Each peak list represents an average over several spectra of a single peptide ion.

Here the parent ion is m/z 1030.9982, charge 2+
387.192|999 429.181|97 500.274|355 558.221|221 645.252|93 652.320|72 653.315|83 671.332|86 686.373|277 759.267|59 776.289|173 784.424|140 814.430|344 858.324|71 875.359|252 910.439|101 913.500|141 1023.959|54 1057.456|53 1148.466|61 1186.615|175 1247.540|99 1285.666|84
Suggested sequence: NQWESMVC[Carbamidomethyl]LVQSVIPDR
Match confidence: 0.99
Next best: none
Monoisotopic mass: 2059.9819 Da | Residues the ladder does not order: N1-W3, C8-L9, S12-V13, P15-R17
Ion assignments: {"387.192": "y3", "500.274": "y4", "814.430": "y7", "686.373": "y6", "875.359": "b7", "558.221": "b4", "1186.615": "y10", "776.289": "b6", "913.500": "y8", "1247.540": "b10", "429.181": "b3", "645.252": "b5", "1285.666": "y11", "858.324": "b7-NH3", "1148.466": "b9", "759.267": "b6-NH3"}

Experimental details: The sample material stems from Zea mays. Peptides were fragmented with CID.